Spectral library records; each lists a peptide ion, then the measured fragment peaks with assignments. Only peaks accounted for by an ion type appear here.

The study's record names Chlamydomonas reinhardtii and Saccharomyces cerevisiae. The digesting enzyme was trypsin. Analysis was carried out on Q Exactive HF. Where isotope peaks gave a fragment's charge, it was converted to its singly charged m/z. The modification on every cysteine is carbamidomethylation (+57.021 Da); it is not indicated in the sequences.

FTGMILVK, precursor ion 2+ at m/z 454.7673
    761.4572 [10] = y_7
    660.4117 [21] = y_6
    603.3918 [1] = y_5
    472.3507 [4] = y_4
    437.1852 [2] = b_4
    415.2384 [11] = internal GMIL
    403.2005 [5] = internal TGMI
    359.2666 [10] = y_3
    306.1459 [1] = b_3
    302.1536 [19] = internal GMI
    290.1176 [4] = internal TGM
    288.1354 [3] = b_3-H2O
    249.1244 [7] = b_2
    246.1813 [10] = y_2
    231.1134 [2] = b_2-H2O
    228.1715 [1] = y_2-H2O
    227.1754 [2] = internal IL
    221.1289 [31] = a_2
    213.1602 [1] = internal LV
    199.1810 [1] = internal IL-CO
    189.0698 [2] = internal GM
    185.1659 [3] = internal LV-CO
    159.0778 [1] = internal TG
    147.1130 [15] = y_1
    130.0864 [7] = y_1-NH3
    129.1025 [13] = y_1-H2O
    120.0811 [100] = imm(F)
    104.0536 [3] = imm(M)
    86.0970 [27] = imm(L/I)
    84.0815 [8] = imm(K-NH3)
    74.0607 [3] = imm(T)
    72.0816 [7] = imm(V)
Certainty: 99%

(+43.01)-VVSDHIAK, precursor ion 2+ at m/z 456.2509
    769.4224 [33] = y_7
    670.3519 [61] = y_6
    583.3182 [6] = y_5
    468.2934 [16] = y_4
    453.2091 [21] = internal SDHI
    366.1771 [4] = internal DHI
    340.1251 [30] = internal SDH
    331.2348 [8] = y_3
    322.1151 [4] = internal SDH-H2O
    253.0940 [5] = internal DH
    251.1508 [7] = internal HI
    242.1501 [9] = b_2
    223.1552 [4] = internal HI-CO
    218.1499 [20] = y_2
    201.1236 [4] = y_2-NH3
    200.1387 [5] = y_2-H2O
    185.1295 [7] = internal IA
    157.1337 [10] = internal IA-CO
    147.1129 [42] = y_1
    143.0816 [90] = b_1
    130.0866 [23] = y_1-NH3
    129.1024 [67] = y_1-H2O
    115.0869 [100] = a_1
    110.0717 [13] = imm(H)
    101.1075 [4] = imm(K)
    86.0970 [66] = imm(L/I)
    84.0814 [52] = imm(K-NH3)
    72.0815 [87] = imm(V)
Certainty: 90%